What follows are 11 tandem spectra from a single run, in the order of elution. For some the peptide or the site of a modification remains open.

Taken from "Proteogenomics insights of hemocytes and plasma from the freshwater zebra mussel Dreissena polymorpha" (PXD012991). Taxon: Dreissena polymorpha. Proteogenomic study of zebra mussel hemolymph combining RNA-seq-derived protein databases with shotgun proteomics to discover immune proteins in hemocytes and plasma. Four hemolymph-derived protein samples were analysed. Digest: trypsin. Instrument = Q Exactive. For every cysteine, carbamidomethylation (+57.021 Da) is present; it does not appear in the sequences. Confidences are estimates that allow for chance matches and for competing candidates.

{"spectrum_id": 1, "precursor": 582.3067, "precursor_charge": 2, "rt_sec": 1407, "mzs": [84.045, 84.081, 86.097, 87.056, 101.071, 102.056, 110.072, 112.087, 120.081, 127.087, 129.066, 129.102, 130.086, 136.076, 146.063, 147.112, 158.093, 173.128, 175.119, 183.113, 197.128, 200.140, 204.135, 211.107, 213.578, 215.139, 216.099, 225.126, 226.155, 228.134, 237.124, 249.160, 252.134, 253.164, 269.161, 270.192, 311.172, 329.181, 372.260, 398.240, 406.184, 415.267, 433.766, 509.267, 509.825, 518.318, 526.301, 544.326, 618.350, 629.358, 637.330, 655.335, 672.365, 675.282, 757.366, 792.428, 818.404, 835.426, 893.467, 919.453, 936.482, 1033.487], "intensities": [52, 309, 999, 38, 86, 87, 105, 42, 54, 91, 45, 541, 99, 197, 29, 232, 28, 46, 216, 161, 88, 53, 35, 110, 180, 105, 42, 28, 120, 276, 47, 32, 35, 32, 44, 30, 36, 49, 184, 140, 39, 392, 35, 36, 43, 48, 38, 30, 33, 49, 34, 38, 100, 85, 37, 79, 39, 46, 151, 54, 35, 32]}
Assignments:
- 147.11: y1
- 415.27: y3
- 672.37: y5
- 835.43: y6
- 936.48: y7
- 228.13: b2
- 329.18: b3
- 129.10: y1-H2O
- 130.09: y1-NH3
- 398.24: y3-NH3
- 526.30: y4-NH3
- 655.34: y5-NH3
- 818.40: y6-NH3
- 919.45: y7-NH3
- 1033.49: y8-NH3
- 211.11: b2-NH3
- 311.17: b3-H2O
- 200.14: a2
- 216.10: int. NT
- 269.16: int. PK(+43.01)
- 84.05: E-H2O immonium
- 84.08: K-NH3 immonium
- 86.10: L/I immonium
- 87.06: N immonium
- 101.07: Q immonium
- 102.06: E immonium
- 136.08: Y immonium
Suggested sequence: INTYEQPK(+43.01)K [85%]
Bond coverage: 5 of 8

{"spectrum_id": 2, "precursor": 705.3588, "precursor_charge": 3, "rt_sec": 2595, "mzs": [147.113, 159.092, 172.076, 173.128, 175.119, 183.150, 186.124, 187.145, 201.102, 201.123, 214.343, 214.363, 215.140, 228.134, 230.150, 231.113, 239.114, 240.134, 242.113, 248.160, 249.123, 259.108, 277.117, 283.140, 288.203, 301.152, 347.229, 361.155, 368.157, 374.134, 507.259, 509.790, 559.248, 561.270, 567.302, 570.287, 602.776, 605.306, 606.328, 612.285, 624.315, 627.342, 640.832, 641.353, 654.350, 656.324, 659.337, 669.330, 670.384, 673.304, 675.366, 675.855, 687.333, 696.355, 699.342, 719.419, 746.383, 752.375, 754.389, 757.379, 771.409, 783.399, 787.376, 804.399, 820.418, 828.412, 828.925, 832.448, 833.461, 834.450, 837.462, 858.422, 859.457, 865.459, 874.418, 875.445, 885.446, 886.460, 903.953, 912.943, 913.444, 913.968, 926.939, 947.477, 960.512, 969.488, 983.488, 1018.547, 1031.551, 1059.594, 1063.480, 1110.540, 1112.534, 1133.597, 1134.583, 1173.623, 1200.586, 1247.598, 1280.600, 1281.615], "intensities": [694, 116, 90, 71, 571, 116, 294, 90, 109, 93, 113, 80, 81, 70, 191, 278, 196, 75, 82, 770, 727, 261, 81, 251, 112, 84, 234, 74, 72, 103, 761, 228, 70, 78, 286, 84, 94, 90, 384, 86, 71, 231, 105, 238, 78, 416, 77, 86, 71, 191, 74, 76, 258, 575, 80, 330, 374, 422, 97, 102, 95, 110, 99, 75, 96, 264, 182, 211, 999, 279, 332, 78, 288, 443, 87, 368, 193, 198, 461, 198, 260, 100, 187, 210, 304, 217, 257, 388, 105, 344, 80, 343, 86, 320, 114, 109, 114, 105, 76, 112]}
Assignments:
- 147.11: y1
- 832.45: y7
- 947.48: y8
- 1110.54: y9
- 1247.60: y10
- 624.32: y10 2+
- 754.39: y12 2+
- 605.31: b5
- 752.38: b6
- 865.46: b7
- 1280.60: b10
- 926.94: b15 2+
- 983.49: b16 2+
- 201.12: y4-NH3 2+
- 837.46: a7
Suggested sequence: VRDYAFIHYDERESALK via the M+2 peak [99%]
Bond coverage: 8 of 16

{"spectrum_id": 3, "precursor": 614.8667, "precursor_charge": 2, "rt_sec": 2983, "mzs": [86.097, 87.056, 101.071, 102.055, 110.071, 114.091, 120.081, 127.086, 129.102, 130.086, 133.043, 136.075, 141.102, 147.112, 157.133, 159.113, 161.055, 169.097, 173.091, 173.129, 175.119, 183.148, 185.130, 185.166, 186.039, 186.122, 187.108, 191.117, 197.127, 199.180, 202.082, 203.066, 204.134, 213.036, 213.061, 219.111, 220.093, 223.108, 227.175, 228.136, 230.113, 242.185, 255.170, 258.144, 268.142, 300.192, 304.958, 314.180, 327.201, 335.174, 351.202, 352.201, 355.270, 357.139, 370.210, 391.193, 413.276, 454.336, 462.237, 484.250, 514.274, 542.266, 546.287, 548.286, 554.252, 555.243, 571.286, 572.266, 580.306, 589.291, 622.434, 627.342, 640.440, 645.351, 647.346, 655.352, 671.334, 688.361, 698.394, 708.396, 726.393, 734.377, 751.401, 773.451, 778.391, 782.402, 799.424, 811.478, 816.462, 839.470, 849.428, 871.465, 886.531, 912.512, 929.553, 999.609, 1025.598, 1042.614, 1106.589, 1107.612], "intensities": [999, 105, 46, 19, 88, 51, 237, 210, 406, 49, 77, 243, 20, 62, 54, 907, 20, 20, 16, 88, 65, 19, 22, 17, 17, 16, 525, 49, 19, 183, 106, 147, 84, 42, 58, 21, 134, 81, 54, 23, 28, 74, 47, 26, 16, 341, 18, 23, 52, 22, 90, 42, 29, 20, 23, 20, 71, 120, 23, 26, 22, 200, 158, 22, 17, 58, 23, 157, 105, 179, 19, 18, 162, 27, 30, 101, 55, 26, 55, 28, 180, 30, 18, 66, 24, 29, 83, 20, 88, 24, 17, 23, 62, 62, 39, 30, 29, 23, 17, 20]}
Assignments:
- 220.09: y2
- 391.19: y3
- 589.29: y5
- 688.36: y6
- 816.46: y7
- 187.11: b2
- 300.19: b3
- 413.28: b4
- 640.44: b6
- 202.08: y2-H2O
- 203.07: y2-NH3
- 571.29: y5-H2O
- 572.27: y5-NH3
- 671.33: y6-NH3
- 799.42: y7-NH3
- 912.51: y8-NH3
- 1025.60: y9-NH3
- 169.10: b2-H2O
- 622.43: b6-H2O
- 159.11: a2
- 197.13: int. VP
- 199.18: int. II-CO
- 227.18: int. II
- 242.19: int. IK
- 352.20: int. PTK(+43.01)-H2O
- 355.27: int. IIK
- 370.21: int. PTK(+43.01)
- 454.34: int. VIIK
- 484.25: int. PTK(+43.01)N
- 86.10: L/I immonium
- 87.06: N immonium
Suggested sequence: SVIIKVPTK(+43.01)NS [90%]
Bond coverage: 7 of 10

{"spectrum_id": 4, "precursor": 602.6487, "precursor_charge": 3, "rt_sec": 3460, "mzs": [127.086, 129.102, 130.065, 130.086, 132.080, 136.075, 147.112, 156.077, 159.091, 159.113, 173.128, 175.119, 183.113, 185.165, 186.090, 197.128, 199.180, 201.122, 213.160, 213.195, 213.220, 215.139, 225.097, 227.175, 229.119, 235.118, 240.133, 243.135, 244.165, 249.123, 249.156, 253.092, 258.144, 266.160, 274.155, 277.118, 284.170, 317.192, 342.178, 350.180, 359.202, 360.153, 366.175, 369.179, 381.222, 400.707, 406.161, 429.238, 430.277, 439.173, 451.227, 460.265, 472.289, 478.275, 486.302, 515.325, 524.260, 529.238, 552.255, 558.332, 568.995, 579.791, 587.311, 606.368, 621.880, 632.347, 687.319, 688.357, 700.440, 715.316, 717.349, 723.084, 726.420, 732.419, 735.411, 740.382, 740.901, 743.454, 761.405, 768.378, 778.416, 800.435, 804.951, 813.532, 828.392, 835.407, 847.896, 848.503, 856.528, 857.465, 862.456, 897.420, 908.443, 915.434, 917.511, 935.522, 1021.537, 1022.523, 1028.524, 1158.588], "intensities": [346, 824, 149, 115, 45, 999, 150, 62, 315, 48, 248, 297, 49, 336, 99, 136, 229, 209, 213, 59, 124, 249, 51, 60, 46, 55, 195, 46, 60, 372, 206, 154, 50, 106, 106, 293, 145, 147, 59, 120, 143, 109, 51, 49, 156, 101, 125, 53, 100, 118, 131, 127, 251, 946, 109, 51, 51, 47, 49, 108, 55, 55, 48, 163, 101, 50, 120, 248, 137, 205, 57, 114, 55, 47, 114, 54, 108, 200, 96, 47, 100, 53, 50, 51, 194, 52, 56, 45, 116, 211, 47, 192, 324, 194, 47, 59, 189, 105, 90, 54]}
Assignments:
- 147.11: y1
- 284.17: y2
- 381.22: y3
- 478.28: y4
- 778.42: y6
- 529.24: b4
- 715.32: b5
- 828.39: b6
- 915.43: b7
- 1028.52: b8
- 129.10: y1-H2O
- 130.09: y1-NH3
- 266.16: y2-H2O
- 460.27: y4-H2O
- 632.35: y5-NH3
- 897.42: b7-H2O
- 249.16: a2
- 687.32: a5
- 366.18: int. LDH
- 439.17: int. DHW
- 524.26: int. HWLS
- 552.26: int. LDHW
- 136.08: Y immonium
- 159.09: W immonium
Suggested sequence: YLDHWLSLEK(+43.01)PPHK [30%] / (+43.01)-YLDHWLSLEKPPHK [20%]
The fragments leave the site open.

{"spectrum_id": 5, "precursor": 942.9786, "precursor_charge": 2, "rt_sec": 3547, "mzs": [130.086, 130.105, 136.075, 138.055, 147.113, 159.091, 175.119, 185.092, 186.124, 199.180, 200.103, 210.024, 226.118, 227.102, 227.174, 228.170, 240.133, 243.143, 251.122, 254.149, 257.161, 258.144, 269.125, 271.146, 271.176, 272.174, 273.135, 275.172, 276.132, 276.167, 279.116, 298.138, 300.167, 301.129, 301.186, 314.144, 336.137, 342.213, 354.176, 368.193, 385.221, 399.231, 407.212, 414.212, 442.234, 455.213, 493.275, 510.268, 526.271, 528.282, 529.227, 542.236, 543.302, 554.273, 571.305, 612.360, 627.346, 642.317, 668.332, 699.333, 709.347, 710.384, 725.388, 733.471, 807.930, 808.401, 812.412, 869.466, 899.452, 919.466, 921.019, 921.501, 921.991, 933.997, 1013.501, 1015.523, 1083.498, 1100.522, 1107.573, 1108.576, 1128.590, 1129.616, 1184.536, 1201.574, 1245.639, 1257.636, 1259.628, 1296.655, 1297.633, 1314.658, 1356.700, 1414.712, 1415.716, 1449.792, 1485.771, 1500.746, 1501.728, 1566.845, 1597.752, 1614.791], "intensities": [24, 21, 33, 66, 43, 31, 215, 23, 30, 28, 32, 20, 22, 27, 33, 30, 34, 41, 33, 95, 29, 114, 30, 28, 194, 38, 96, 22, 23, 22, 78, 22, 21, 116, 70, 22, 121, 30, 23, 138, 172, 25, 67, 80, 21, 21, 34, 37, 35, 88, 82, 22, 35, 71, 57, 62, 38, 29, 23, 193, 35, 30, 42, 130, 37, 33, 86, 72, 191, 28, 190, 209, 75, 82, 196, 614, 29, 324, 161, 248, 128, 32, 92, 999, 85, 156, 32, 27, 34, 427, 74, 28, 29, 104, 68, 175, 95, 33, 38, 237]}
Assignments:
- 175.12: y1
- 529.23: y4
- 642.32: y5
- 699.33: y6
- 812.41: y7
- 899.45: y8
- 1013.50: y9
- 1100.52: y10
- 1201.57: y11
- 1314.66: y12
- 1500.75: y13
- 1614.79: y14
- 271.18: b2
- 385.22: b3
- 571.31: b4
- 1083.50: y10-NH3
- 1184.54: y11-NH3
- 1296.66: y12-H2O
- 1297.63: y12-NH3
- 1597.75: y14-NH3
- 254.15: b2-NH3
- 368.19: b3-NH3
- 554.27: b4-NH3
- 543.30: a4
- 240.13: int. SLG-H2O
- 258.14: int. SLG
- 273.14: int. NW-CO
- 301.13: int. NW
- 414.21: int. NWI
- 159.09: W immonium
Suggested sequence: VK(+43.01)NWITSNSLGLCGHR [80%] / (+43.01)-VKNWITSNSLGLCGHR [10%]
The fragments leave the site open.

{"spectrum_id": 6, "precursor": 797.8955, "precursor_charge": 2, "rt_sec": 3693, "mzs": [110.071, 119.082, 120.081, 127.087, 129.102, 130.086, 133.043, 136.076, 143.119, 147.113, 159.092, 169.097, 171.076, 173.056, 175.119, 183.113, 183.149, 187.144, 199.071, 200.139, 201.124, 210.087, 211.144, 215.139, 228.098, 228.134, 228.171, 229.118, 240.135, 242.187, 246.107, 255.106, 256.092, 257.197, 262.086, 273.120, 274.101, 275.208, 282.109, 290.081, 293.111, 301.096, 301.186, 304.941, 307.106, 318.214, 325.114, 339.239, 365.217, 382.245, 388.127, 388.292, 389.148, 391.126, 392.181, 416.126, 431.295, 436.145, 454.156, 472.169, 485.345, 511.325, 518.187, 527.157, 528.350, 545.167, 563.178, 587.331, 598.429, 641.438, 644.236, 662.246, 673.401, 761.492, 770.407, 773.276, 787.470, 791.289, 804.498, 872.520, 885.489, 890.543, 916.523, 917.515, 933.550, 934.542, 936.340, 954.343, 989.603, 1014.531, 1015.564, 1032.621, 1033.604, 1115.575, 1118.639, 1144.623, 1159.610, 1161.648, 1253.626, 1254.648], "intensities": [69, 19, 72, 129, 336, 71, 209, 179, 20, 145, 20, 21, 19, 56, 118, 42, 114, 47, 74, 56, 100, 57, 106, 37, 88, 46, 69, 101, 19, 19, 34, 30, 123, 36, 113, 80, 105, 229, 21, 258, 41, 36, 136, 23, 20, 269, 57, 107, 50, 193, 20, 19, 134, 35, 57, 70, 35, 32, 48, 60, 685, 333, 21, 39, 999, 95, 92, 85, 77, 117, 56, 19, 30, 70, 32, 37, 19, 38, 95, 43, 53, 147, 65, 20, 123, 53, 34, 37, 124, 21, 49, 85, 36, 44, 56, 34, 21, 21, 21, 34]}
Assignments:
- 147.11: y1
- 318.21: y2
- 431.30: y3
- 528.35: y4
- 641.44: y5
- 804.50: y6
- 933.55: y7
- 1032.62: y8
- 1161.65: y9
- 173.06: b2
- 274.10: b3
- 563.18: b5
- 662.25: b6
- 791.29: b7
- 954.34: b8
- 129.10: y1-H2O
- 130.09: y1-NH3
- 301.19: y2-NH3
- 511.33: y4-NH3
- 787.47: y6-NH3
- 916.52: y7-NH3
- 1144.62: y9-NH3
- 256.09: b3-H2O
- 416.13: b4-H2O
- 545.17: b5-H2O
- 644.24: b6-H2O
- 773.28: b7-H2O
- 936.34: b8-H2O
- 246.11: a3
- 382.25: int. PIK(+43.01)
- 389.15: int. CEV
- 391.13: int. TCE
- 392.18: int. VEY
- 133.04: C(cam) immonium
- 136.08: Y immonium
Suggested sequence: DGTCEVEYIPIK(+43.01)K [80%]

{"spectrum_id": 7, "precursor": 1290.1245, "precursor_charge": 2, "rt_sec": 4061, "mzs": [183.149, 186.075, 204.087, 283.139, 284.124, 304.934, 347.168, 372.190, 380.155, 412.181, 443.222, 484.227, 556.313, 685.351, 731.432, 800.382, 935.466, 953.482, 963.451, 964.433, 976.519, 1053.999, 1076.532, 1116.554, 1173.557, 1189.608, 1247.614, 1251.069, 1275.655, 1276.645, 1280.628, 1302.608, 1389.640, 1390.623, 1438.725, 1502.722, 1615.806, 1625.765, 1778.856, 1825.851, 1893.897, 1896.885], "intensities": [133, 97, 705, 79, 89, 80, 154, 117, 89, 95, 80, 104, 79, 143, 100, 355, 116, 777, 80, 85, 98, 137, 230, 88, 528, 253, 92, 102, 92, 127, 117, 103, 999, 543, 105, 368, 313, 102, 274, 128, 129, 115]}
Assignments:
- 347.17: y3
- 484.23: y4
- 953.48: y9
- 1116.55: y10
- 1173.56: y11
- 1302.61: y12
- 1389.64: y13
- 1502.72: y14
- 1615.81: y15
- 1778.86: y16
- 1893.90: y17
- 372.19: b4
- 443.22: b5
- 556.31: b6
- 685.35: b7
- 800.38: b8
- 963.45: b9
- 1076.53: b10
- 1189.61: b11
- 1276.65: b12
- 1625.77: b15
- 935.47: y9-H2O
- 1280.63: precursor-H2O 2+
Suggested sequence: KGADALEDYLISEGYPATSIHGDR via the M+1 peak [99%]
Bond coverage: 14 of 23

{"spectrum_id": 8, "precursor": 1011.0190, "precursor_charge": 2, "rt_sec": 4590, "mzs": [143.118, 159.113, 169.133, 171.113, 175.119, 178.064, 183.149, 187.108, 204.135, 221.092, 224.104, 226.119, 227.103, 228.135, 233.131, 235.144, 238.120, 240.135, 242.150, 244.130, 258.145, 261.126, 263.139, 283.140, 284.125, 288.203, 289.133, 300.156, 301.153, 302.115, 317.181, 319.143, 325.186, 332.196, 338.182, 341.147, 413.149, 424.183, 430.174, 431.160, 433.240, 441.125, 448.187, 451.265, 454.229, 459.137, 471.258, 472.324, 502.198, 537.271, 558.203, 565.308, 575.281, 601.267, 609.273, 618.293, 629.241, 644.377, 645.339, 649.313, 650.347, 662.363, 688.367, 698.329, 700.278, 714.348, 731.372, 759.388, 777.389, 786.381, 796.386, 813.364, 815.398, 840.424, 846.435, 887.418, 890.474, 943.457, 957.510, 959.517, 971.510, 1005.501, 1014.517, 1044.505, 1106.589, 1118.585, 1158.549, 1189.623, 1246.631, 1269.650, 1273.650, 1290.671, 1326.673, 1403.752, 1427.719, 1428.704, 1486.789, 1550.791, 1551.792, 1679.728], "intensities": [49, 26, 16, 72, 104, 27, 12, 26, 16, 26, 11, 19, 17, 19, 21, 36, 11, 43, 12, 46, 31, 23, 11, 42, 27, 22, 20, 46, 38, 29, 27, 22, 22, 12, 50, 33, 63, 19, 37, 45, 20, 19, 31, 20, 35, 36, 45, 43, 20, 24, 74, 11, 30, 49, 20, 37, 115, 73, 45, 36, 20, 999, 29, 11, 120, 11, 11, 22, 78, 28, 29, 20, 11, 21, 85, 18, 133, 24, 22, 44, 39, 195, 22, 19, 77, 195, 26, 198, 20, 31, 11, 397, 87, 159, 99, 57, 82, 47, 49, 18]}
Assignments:
- 175.12: y1
- 338.18: y2
- 451.27: y3
- 565.31: y4
- 662.36: y5
- 777.39: y6
- 890.47: y7
- 1005.50: y8
- 1118.59: y9
- 1189.62: y10
- 1290.67: y11
- 1403.75: y12
- 1550.79: y13
- 171.11: b2
- 300.16: b3
- 471.26: b4
- 618.29: b5
- 731.37: b6
- 645.34: y5-NH3
- 1273.65: y11-NH3
- 1486.79: y13-CH4SO
- 454.23: b4-NH3
- 601.27: b5-NH3
- 714.35: b6-NH3
- 815.40: b7-NH3
- 143.12: a2
- 228.14: int. NL
- 233.13: int. M(+15.99)I-CO
- 261.13: int. M(+15.99)I
- 283.14: int. EK(+43.01)-H2O
- 301.15: int. EK(+43.01)
- 319.14: int. K(+43.01)M(+15.99)
- 325.19: int. PNL
- 430.17: int. EK(+43.01)M(+15.99)-H2O
- 448.19: int. EK(+43.01)M(+15.99)
- 1551.79: y13 isotope
Suggested sequence: AVEK(+43.01)M(+15.99)ITALDLDPNLYR [90%]
Bond coverage: 15 of 16

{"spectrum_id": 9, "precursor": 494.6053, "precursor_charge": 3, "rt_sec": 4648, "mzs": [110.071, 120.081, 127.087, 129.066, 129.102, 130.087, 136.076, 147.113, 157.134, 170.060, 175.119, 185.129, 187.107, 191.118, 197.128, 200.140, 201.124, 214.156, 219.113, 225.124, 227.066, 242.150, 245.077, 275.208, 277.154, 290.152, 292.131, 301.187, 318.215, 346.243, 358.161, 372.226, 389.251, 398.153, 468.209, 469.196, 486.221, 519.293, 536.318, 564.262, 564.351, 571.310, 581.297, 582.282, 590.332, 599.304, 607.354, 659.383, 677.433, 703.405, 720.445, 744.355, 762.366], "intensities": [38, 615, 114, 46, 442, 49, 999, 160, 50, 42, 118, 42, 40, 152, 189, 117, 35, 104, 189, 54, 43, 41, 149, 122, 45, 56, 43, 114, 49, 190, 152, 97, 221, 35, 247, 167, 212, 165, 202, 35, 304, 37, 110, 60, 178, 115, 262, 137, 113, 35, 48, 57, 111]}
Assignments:
- 147.11: y1
- 318.22: y2
- 389.25: y3
- 536.32: y4
- 607.35: y5
- 720.45: y6
- 242.15: b2
- 486.22: b4
- 599.30: b5
- 762.37: b6
- 129.10: y1-H2O
- 130.09: y1-NH3
- 301.19: y2-NH3
- 372.23: y3-NH3
- 519.29: y4-NH3
- 590.33: y5-NH3
- 703.41: y6-NH3
- 225.12: b2-NH3
- 468.21: b4-H2O
- 469.20: b4-NH3
- 581.30: b5-H2O
- 582.28: b5-NH3
- 744.36: b6-H2O
- 214.16: a2
- 571.31: a5
- 157.13: int. LA-CO
- 185.13: int. LA
- 191.12: int. AF-CO
- 219.11: int. AF
- 227.07: int. ED-H2O
- 245.08: int. ED
- 277.15: int. LY
- 290.15: int. AFA
- 358.16: int. IED
- 120.08: F immonium
- 136.08: Y immonium
Suggested sequence: QIEDLYLAFAK(+43.01)K [90%]
Bond coverage: 9 of 11

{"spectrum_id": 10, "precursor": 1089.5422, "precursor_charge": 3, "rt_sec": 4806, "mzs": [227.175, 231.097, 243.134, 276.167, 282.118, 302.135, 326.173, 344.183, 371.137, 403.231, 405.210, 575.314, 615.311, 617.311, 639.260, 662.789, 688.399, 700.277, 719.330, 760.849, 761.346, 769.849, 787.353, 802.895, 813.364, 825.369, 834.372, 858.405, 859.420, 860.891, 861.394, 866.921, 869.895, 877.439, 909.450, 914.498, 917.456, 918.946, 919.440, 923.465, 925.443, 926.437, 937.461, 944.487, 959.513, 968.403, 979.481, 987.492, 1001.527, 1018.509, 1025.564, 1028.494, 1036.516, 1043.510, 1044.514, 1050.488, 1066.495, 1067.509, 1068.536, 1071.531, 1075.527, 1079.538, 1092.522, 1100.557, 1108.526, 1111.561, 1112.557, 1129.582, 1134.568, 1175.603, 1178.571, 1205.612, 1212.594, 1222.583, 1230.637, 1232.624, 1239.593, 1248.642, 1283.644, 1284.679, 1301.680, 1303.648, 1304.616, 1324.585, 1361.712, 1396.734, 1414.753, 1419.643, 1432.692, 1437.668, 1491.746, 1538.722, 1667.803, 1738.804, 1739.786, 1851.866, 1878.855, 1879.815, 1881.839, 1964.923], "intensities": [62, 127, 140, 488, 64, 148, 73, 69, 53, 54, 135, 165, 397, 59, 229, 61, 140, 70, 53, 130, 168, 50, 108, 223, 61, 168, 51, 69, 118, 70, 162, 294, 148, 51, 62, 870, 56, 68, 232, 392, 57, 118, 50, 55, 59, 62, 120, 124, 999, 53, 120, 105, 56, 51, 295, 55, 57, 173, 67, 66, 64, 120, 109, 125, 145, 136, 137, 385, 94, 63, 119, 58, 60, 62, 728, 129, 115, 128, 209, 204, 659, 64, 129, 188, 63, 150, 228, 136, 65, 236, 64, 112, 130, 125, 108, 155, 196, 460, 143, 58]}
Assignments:
- 405.21: y3
- 575.31: y5
- 688.40: y6
- 914.50: y8
- 1001.53: y9
- 1129.58: y10
- 1230.64: y11
- 1301.68: y12
- 1414.75: y13
- 1100.56: y20 2+
- 1066.50: b9
- 1324.59: b11
- 662.79: b11 2+
- 1437.67: b12
- 719.33: b12 2+
- 1538.72: b13
- 769.85: b13 2+
- 834.37: b14 2+
- 1738.80: b15
- 869.90: b15 2+
- 1851.87: b16
- 926.44: b16 2+
- 1964.92: b17
- 1018.51: b18 2+
- 1111.56: y10-H2O
- 1112.56: y10-NH3
- 1283.64: y12-H2O
- 1396.73: y13-H2O
- 1419.64: b12-H2O
- 760.85: b13-H2O 2+
- 761.35: b13-NH3 2+
- 825.37: b14-H2O 2+
- 860.89: b15-H2O 2+
- 861.39: b15-NH3 2+
- 227.18: int. LL
- 231.10: int. TE
- 243.13: int. EI
- 302.14: int. TEA
- 326.17: int. EIT-H2O
- 344.18: int. EIT
Suggested sequence: ESESQTFTREEITEALLATQSPELGLTER via the M+1 peak [98%]
Bond coverage: 15 of 28

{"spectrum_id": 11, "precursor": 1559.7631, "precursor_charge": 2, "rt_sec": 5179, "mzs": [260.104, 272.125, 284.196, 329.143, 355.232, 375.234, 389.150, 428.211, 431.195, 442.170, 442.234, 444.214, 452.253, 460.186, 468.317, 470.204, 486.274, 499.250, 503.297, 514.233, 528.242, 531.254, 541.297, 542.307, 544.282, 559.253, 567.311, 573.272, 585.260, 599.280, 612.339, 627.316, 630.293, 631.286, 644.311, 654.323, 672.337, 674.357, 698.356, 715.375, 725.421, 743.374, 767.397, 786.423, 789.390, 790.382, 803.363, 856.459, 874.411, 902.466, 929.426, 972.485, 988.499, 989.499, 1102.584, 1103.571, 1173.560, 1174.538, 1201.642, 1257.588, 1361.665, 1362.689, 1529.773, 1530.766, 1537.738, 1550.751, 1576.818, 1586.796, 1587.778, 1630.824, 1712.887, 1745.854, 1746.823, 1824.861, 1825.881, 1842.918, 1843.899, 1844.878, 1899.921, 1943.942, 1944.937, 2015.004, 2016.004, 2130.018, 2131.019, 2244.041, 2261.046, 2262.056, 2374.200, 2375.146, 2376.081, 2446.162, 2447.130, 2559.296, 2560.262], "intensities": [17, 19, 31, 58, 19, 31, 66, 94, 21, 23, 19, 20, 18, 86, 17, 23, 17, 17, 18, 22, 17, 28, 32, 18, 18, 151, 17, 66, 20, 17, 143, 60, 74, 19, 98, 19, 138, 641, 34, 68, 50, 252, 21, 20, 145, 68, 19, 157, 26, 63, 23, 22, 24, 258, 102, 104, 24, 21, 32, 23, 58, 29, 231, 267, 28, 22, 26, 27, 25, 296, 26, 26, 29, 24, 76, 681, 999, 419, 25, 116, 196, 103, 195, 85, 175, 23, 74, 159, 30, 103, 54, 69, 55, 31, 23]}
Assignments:
- 375.23: y3
- 503.30: y4
- 674.36: y6
- 789.39: y7
- 902.47: y8
- 989.50: y9
- 1102.58: y10
- 1201.64: y11
- 1361.67: y12
- 1529.77: y14
- 1630.82: y15
- 1745.85: y16
- 1842.92: y17
- 1943.94: y18
- 972.49: y18 2+
- 2015.00: y19
- 2130.02: y20
- 2261.05: y21
- 260.10: b3
- 389.15: b4
- 460.19: b5
- 559.25: b6
- 672.34: b7
- 743.37: b8
- 856.46: b9
- 1173.56: b12
- 486.27: y4-NH3
- 1824.86: y17-H2O
- 1825.88: y17-NH3
- 2244.04: y21-NH3
- 442.17: b5-H2O
- 654.32: b7-H2O
- 715.38: a8
- 272.13: int. AEA
- 284.20: int. AVL
- 329.14: int. GAEA
- 355.23: int. AVLA
- 431.20: int. ALMD
- 1530.77: y14 isotope
- 1944.94: y18 isotope
- 2016.00: y19 isotope
- 2131.02: y20 isotope
- 2262.06: y21 isotope
Suggested sequence: MGAEAVLALMDATPDTPACVISLDGNQTVR via the M+2 peak [99%]
Bond coverage: 23 of 29